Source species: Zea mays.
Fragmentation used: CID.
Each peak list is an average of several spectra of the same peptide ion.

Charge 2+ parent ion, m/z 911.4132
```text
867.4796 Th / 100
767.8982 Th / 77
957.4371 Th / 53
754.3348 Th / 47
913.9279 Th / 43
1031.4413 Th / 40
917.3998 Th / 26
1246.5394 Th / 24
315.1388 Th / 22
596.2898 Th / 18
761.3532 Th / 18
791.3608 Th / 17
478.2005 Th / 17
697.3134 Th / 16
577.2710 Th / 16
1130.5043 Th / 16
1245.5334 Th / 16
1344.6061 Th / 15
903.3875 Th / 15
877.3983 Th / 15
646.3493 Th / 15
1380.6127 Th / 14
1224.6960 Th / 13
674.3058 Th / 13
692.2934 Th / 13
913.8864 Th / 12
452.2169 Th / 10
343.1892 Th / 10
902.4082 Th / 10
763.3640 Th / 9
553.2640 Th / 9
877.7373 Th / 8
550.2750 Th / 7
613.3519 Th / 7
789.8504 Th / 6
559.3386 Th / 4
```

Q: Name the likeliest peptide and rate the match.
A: GWAYVDVNYGGSTGYGR - 99%

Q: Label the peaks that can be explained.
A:
| m/z | ion |
|---|---|
| 315.1388 | b3 |
| 452.2169 | y4 |
| 478.2005 | b4 |
| 553.2640 | y5 |
| 577.2710 | b5 |
| 692.2934 | b6 |
| 697.3134 | y7 |
| 754.3348 | y8 |
| 763.3640 | a7 |
| 789.8504 | y15(2+) |
| 791.3608 | b7 |
| 902.4082 | parent-H2O(2+) |
| 917.3998 | y9 |
| 1031.4413 | y10 |
| 1130.5043 | y11 |
| 1245.5334 | y12 |
| 1344.6061 | y13 |

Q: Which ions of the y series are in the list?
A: y4, y5, y7, y8, y9, y10, y11, y12, y13 and y15.